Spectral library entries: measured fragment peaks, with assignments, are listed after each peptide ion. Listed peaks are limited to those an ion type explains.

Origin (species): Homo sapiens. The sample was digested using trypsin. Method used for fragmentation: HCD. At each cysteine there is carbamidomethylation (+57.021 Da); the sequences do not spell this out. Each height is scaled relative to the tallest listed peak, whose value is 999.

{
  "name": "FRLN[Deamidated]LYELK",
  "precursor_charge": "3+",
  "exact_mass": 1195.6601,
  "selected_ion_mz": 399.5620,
  "Mz": [120.081,129.103,130.087,136.076,147.113,201.124,229.119,242.187,260.198,265.119,287.151,293.114,304.178,371.230,385.220,389.238,406.198,417.259,514.277,515.264,532.289,552.304,617.376,645.374,665.389,790.422,808.441],
  "I": [165,187,123,553,223,41,62,69,370,63,161,128,128,467,59,132,36,38,24,23,999,442,23,357,61,17,25],
  "ion": ["Imm-F","y1-18","y1-17","Imm-Y","y1","int. LN[Deamidated]-28","int. LN[Deamidated]","y2-18","y2","int. YE-28","b2-17","int. YE","b2","y3-18","int. RLN[Deamidated]","y3","int. LYE","b3","b4-18","b4-17","b4","y4","a5","b5","y5","b6-18","b6"]
}
Confidence in the match: 0.99

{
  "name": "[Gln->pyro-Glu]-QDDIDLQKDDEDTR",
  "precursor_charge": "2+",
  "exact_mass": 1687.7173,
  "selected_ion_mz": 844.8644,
  "Mz": [276.167,344.145,427.181,455.175,520.236,560.267,570.205,617.779,635.263,674.322,731.836,750.288,835.859,878.386,1006.439,1119.522,1234.544,1413.560],
  "I": [999,49,216,200,53,287,489,172,100,173,205,233,90,466,262,66,73,363],
  "ion": ["y2","int. DDI","a4","b4","y4","y9^2","b5","y10^2","y5","y11^2","y12^2","y6","precursor-18^2","y7","y8","y9","y10","b12"]
}
Confidence in the match: 0.99